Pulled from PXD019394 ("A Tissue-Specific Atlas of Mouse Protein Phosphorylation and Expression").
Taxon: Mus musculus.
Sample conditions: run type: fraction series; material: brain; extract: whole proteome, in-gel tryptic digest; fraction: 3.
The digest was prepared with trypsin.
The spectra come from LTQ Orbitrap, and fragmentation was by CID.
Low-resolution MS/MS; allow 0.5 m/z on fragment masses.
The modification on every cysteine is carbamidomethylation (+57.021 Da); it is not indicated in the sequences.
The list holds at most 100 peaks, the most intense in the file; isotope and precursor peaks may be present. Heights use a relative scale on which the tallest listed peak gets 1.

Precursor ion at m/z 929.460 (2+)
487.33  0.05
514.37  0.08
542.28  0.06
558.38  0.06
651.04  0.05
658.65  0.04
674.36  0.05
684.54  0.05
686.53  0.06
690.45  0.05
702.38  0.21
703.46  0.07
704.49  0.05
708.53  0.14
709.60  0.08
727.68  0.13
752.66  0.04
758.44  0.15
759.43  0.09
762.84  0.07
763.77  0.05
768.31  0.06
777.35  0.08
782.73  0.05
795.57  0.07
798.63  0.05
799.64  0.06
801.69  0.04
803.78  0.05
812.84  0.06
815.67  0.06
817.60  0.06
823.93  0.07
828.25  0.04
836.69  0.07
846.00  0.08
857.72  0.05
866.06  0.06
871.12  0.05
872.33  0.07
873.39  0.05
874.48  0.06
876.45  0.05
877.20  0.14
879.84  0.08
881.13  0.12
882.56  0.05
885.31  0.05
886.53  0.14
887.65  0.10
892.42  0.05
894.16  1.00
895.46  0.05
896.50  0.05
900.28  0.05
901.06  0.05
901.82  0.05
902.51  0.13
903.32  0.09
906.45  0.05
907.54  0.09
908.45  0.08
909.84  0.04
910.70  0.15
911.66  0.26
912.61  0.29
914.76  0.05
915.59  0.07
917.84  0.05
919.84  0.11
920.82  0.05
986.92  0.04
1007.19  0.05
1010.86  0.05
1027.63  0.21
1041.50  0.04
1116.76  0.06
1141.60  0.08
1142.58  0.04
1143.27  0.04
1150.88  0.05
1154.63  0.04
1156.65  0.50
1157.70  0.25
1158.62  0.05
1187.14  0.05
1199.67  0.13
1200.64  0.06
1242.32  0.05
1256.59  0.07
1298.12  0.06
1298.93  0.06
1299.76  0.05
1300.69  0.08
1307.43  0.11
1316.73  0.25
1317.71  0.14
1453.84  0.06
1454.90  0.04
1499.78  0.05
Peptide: SFVAHCPELLTEDAIR (0.99)
Theoretical neutral mass: 1856.9091 Da
Bonds covered: 6 of 15
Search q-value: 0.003
Protein match: HEAT repeat-containing protein 5B (Heatr5b, Q8C547)
Residues: 620-635
Organism: Mus musculus
Precursor neutral mass: 1856.905 Da
Residues whose order the peaks leave open: S1-A4, P7-L9, T11-D13, A14-R16
Matched peaks: a5 (514.37) | b5 (542.28) | a6 (674.36) | b6 (702.38) | b6 M+1 (703.46) | y12 2+ (727.68) | y7 (817.60) | y15-H2O 2+ (877.20) | y8-H2O (912.61) | b9 (1041.50) | b10 (1154.63) | y10 (1156.65) | y10 M+1 (1157.70) | y11 (1316.73) | y11 M+1 (1317.71) | y12 (1453.84) | y12 M+1 (1454.90) | b13 (1499.78)